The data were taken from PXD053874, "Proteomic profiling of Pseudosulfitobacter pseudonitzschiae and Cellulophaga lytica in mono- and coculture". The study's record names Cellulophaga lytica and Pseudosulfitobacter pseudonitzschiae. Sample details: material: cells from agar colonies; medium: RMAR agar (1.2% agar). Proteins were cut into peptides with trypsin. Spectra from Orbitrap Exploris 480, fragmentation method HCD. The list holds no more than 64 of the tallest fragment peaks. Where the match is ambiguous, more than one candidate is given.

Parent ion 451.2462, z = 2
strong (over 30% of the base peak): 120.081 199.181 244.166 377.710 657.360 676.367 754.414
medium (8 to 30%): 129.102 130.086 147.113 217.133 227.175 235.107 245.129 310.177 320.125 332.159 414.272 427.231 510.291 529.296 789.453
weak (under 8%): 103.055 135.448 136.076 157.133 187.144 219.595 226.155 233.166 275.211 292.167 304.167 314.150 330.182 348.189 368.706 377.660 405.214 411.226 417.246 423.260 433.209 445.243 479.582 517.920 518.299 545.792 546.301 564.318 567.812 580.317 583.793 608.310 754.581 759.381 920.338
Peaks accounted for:
147.113: y1 +K
310.177: y2 +Y
423.260: y3 +I
510.291: y4 +S
657.360: y5 +F
754.414: y6 +P
377.710: y6++
245.129: b2 +FP
129.102: y1-H2O
130.086: y1-NH3
292.167: y2-H2O
368.706: y6-H2O++
217.133: a2
235.107: FS internal
314.150: PFS-H2O internal
330.182: FSI-H2O internal
332.159: PFS internal
348.189: FSI internal
445.243: PFSI internal
608.310: PFSIY internal
120.081: immonium F
136.076: immonium Y
Leading candidate: FPFSIYK
Certainty: 0.99
Calculated monoisotopic mass: 900.4745 Da; Mass error: +3.7 ppm; Explained intensity: 58%; Cleavages seen: 6 of 6; Source protein: GTP cyclohydrolase (Celly_2723, F0RAH7); Protein positions: 19-25; Organism: Cellulophaga lytica; Neutral mass: 900.478 Da; Order not shown by the fragments: none
Likely interfering peptide: LLFDGLPK (2+, m/z 451.77): b2 227.175, y2 244.166, y4 414.272, y5 529.296, y6 676.367, y7 789.453